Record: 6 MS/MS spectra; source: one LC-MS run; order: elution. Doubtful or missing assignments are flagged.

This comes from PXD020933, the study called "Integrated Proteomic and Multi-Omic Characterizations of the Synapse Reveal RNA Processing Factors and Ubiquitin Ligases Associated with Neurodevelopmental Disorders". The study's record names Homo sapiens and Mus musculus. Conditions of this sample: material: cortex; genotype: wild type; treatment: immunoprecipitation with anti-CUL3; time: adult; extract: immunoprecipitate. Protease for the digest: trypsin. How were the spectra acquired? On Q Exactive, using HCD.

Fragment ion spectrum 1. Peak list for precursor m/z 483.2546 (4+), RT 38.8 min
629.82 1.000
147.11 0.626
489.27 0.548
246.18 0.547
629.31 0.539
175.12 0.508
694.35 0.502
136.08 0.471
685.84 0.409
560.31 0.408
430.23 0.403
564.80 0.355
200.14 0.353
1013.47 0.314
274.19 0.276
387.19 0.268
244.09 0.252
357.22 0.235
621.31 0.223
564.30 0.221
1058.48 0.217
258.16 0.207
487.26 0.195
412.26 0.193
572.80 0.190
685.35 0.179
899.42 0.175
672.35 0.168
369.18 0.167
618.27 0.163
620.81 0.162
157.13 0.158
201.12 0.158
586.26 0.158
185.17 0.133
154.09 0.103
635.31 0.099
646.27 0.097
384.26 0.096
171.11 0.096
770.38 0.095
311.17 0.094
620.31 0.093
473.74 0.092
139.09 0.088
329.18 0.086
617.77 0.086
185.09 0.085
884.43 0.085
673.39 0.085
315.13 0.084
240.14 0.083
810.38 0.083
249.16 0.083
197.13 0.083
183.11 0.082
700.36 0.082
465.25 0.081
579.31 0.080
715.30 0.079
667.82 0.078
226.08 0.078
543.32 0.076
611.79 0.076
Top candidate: AKQ[Deamidated]TLENERGELANEVK
Match confidence: 0.98
Precursor mass error: +4.6 ppm
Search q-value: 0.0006
Fragment annotation: 629.82 is y11++, 147.11 is y1, 489.27 is y4, 246.18 is y2, 629.31 is b11++, 694.35 is y12++, 685.84 is b12++, 560.31 is y5, 430.23 is b4, 564.80 is b10++, 200.14 is b2, 244.09 is internal-EN, 357.22 is y3-H2O, 621.31 is y11-NH3++, 564.30 is y10-NH3++, 572.80 is y10++, 685.35 is y12-H2O++, 672.35 is b6, 311.17 is b3-H2O, 620.31 is b11-H2O++, 329.18 is b3, 673.39 is y6, 315.13 is internal-ANE, 183.11 is b2-NH3, 226.08 is internal-EN-H2O, 543.32 is b5

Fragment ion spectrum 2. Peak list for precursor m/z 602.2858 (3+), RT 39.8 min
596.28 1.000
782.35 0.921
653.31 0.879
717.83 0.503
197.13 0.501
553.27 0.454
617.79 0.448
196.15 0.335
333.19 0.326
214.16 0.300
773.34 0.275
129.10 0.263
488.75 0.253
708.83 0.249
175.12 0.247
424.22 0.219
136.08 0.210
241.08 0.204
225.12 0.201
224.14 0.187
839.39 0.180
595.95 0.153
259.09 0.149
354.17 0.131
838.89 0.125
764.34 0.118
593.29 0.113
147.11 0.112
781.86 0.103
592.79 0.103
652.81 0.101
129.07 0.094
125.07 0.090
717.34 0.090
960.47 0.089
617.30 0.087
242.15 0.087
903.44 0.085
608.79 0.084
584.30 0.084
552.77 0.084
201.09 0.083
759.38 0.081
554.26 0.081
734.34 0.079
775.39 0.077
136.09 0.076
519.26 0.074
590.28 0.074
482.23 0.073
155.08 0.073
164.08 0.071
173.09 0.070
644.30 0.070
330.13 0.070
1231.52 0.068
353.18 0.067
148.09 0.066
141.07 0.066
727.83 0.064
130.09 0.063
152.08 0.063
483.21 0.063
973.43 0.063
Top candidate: QLEEAEEEATRAN[Deamidated]ASR
Match confidence: 0.95
Precursor mass error: +6.7 ppm
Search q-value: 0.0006
Fragment annotation: 596.28 is parent-H2O+++, 782.35 is y14++, 653.31 is y12++, 717.83 is y13++, 553.27 is y10++, 617.79 is y11++, 333.19 is y3, 214.16 is a2, 773.34 is y14-H2O++, 488.75 is y9++, 708.83 is y13-H2O++, 175.12 is y1, 424.22 is y8++, 241.08 is internal-EE-H2O, 225.12 is b2-NH3, 224.14 is b2-H2O, 839.39 is y15++ 13C, 259.09 is internal-EE, 354.17 is b3-NH3, 838.89 is y15++, 242.15 is b2, 608.79 is y11-H2O++, 201.09 is internal-EA, 759.38 is y7-NH3, 519.26 is y5, 482.23 is b4-H2O, 155.08 is internal-AT-H2O, 173.09 is internal-AT, 644.30 is y12-H2O++, 330.13 is internal-EEA, 353.18 is b3-H2O, 727.83 is b13-H2O++, 483.21 is b4-NH3

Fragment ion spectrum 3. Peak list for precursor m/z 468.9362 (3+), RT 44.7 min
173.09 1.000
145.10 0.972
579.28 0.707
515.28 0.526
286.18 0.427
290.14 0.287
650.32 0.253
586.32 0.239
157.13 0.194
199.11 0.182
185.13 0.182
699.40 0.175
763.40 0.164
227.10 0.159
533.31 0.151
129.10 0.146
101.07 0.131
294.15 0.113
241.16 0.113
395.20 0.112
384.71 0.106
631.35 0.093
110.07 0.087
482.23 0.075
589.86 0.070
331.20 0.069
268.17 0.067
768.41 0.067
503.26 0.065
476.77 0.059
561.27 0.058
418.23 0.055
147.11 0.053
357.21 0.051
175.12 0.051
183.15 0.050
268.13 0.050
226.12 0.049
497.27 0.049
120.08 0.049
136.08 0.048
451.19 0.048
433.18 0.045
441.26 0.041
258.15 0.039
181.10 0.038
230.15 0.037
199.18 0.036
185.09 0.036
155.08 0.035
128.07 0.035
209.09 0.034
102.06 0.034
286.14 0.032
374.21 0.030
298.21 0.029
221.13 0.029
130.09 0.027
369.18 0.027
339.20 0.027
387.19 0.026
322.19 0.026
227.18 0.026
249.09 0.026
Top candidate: [Delta:H(2)C(2)]-EAILAIHKEAQR
Match confidence: 0.35
Fragment annotation: 199.11 is a2, 227.10 is b2, 533.31 is y9++, 101.07 is immonium Q, 384.71 is y6++, 631.35 is y5, 110.07 is immonium H, 589.86 is y10++, 768.41 is y6, 503.26 is y4, 476.77 is y8++, 175.12 is y1, 441.26 is y7++, 128.07 is a1, 209.09 is b2-H2O, 102.06 is immonium E, 374.21 is y3

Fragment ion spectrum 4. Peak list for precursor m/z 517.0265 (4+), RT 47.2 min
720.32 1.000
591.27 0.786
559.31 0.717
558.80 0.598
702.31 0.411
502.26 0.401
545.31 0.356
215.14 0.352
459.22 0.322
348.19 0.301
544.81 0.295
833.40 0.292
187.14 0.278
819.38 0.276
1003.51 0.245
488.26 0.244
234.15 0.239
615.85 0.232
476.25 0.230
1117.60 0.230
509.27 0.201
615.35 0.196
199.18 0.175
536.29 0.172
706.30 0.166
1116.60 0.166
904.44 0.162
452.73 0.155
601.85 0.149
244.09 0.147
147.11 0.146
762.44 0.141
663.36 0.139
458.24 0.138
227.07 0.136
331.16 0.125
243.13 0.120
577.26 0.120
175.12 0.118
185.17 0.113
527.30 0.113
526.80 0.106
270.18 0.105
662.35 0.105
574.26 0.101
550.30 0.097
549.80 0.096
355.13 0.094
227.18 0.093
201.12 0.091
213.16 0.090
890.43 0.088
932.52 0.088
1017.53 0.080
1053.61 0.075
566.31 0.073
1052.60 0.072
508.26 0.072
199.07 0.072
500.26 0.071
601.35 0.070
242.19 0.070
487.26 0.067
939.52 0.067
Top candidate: IKKM[Oxidation]EEEVLLLEDQNSK selected as M+3
Match confidence: 0.99
Fragment annotation: 720.32 is y6, 591.27 is y5, 559.31 is b9++ 13C, 558.80 is b9++, 702.31 is y6-H2O, 502.26 is b8++, 215.14 is internal-LE-CO, 459.22 is y4-NH3, 348.19 is y3, 833.40 is y7, 1003.51 is b8, 234.15 is y2, 615.85 is b10++ 13C, 476.25 is y4, 1117.60 is b9 13C, 615.35 is b10++, 199.18 is internal-LL-CO, 1116.60 is b9, 904.44 is b7, 452.73 is b7++, 244.09 is internal-DQ, 147.11 is y1, 458.24 is y4-H2O, 331.16 is y3-NH3, 243.13 is internal-LE, 185.17 is internal-VL-CO, 550.30 is b9-H2O++ 13C, 549.80 is b9-H2O++, 227.18 is internal-LL, 213.16 is internal-VL, 1053.61 is b9-CH4SO 13C, 1052.60 is b9-CH4SO, 242.19 is b2, 939.52 is b8-CH4SO

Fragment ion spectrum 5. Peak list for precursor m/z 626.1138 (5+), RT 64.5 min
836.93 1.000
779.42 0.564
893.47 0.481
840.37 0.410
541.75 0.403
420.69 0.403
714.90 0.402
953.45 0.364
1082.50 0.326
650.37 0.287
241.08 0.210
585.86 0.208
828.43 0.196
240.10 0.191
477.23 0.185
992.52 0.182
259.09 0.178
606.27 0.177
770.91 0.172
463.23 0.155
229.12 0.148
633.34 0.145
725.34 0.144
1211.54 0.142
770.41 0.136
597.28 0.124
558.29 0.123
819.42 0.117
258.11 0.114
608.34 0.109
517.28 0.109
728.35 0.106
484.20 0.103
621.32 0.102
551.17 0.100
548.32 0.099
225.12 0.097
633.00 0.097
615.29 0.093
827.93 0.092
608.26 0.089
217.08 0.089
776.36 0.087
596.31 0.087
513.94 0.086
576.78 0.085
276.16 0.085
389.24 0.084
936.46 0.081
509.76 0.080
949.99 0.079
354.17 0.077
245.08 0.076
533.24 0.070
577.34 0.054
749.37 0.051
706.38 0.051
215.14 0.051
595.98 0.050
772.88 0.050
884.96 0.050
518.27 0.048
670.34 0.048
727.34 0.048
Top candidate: M[Oxidation]QAHIQDLEEQLDEEEGARQKLQLEK selected as M+2
Match confidence: 0.95
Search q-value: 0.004
Fragment annotation: 836.93 is y14++, 779.42 is y13++, 893.47 is y15++, 840.37 is b7, 541.75 is b9++, 420.69 is b7++, 714.90 is y12++, 953.45 is b8, 1082.50 is b9, 650.37 is y11++, 241.08 is internal-EE-H2O, 585.86 is y10++, 828.43 is y14-NH3++, 240.10 is internal-EQ-H2O, 477.23 is b8++, 259.09 is internal-EE, 606.27 is b10++, 770.91 is y13-H2O++ 13C, 229.12 is internal-DL, 725.34 is b6, 1211.54 is b10, 770.41 is y13-H2O++, 597.28 is b5, 558.29 is y14+++, 258.11 is internal-EQ, 484.20 is b4, 827.93 is y14-H2O++, 217.08 is internal-DE-CO, 596.31 is y15+++ 13C, 276.16 is y2, 389.24 is y3, 354.17 is b6-H2O++, 245.08 is internal-DE, 533.24 is b9-NH3++, 577.34 is y10-NH3++, 706.38 is y12-NH3++, 595.98 is y15+++, 884.96 is y15-NH3++

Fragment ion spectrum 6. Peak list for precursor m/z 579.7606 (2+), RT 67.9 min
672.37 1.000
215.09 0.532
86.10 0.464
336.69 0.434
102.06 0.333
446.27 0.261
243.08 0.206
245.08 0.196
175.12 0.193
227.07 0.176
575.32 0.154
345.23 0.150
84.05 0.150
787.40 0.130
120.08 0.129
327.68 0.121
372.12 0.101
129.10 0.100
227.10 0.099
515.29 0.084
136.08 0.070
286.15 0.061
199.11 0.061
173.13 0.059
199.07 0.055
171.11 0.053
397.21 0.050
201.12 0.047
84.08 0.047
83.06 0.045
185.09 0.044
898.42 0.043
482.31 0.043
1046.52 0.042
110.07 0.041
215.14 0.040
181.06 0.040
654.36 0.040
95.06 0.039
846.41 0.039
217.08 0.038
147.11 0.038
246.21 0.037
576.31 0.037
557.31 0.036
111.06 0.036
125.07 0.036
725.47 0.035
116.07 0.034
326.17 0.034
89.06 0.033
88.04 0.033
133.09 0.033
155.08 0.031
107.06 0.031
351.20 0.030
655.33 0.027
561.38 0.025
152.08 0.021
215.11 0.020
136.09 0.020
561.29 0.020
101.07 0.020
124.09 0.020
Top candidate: C[Pyro-carbamidomethyl]VEDPETGLR
Match confidence: 0.75
Fragment annotation: 672.37 is y6, 215.09 is a2, 86.10 is immonium L/I, 336.69 is y6++, 102.06 is immonium E, 446.27 is y4, 243.08 is b2, 245.08 is internal-ED, 175.12 is y1, 227.07 is internal-ED-H2O, 575.32 is y5, 345.23 is y3, 84.05 is immonium E-H2O, 787.40 is y7, 327.68 is y6-H2O++, 372.12 is b3, 227.10 is internal-PE, 199.11 is internal-PE-CO, 171.11 is internal-GL, 898.42 is y8-H2O, 654.36 is y6-H2O, 217.08 is internal-ED-CO, 557.31 is y5-H2O, 88.04 is immonium D